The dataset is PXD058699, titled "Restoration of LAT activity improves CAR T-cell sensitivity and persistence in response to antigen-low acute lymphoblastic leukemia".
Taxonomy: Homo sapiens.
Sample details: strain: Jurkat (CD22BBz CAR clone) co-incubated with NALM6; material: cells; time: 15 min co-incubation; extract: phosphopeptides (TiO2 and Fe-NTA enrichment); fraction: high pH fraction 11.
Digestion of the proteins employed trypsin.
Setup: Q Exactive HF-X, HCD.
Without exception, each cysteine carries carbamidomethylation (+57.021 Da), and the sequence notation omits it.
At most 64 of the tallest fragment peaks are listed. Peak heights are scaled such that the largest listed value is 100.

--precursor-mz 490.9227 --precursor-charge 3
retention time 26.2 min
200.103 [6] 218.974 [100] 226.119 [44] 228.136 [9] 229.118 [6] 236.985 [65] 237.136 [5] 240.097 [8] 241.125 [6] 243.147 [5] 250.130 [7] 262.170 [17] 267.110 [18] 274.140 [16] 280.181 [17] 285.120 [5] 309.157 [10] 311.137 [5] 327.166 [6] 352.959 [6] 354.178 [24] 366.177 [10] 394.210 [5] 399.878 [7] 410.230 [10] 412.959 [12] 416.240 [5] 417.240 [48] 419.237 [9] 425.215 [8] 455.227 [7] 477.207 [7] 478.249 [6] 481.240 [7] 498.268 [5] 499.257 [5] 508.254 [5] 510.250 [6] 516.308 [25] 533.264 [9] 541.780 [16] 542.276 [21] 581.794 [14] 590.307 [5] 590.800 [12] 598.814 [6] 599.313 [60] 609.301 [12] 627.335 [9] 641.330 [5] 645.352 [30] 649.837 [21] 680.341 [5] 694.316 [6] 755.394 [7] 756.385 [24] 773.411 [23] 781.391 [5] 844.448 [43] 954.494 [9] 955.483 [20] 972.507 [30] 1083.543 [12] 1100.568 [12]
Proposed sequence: TATPQQAQEVHEK(+4.03)
Reliability: confident, 99%
Modifications: a SILAC label on K13; Theoretical neutral mass: 1469.7412 Da; Mass error: +3.4 ppm; Matched intensity: 68%; Bonds covered: 10 of 12; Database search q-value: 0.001; Protein: Triosephosphate isomerase (TPI1, P60174); Location: 176-188; Organism: Homo sapiens; Precursor neutral mass: 1469.746 Da; Order not shown by the fragments: T1-A2, E12-K13
Explained peaks:
- 280.181: y2 +EK(+4.03)
- 417.240: y3 +H
- 516.308: y4 +V
- 645.352: y5 +E
- 773.411: y6 +Q
- 844.448: y7 +A
- 972.507: y8 +Q
- 1100.568: y9 +Q
- 599.313: y10^2 +P
- 399.878: y10^3
- 649.837: y11^2 +T
- 274.140: b3 +TAT
- 499.257: b5 +PQ
- 262.170: y2-H2O
- 627.335: y5-H2O
- 755.394: y6-H2O
- 756.385: y6-NH3
- 954.494: y8-H2O
- 955.483: y8-NH3
- 478.249: y8-NH3^2
- 1083.543: y9-NH3
- 541.780: y9-H2O^2
- 542.276: y9-NH3^2
- 590.307: y10-H2O^2
- 590.800: y10-NH3^2
- 641.330: y11-NH3^2
- 481.240: b5-H2O
- 609.301: b6-H2O
- 680.341: b7-H2O
- 200.103: internal QA
- 226.119: internal PQ
- 229.118: internal EV
- 237.136: internal VH
- 267.110: internal HE
- 309.157: internal TPQ-H2O
- 327.166: internal TPQ
- 354.178: internal PQQ
- 366.177: internal EVH
- 425.215: internal PQQA
- 455.227: internal TPQQ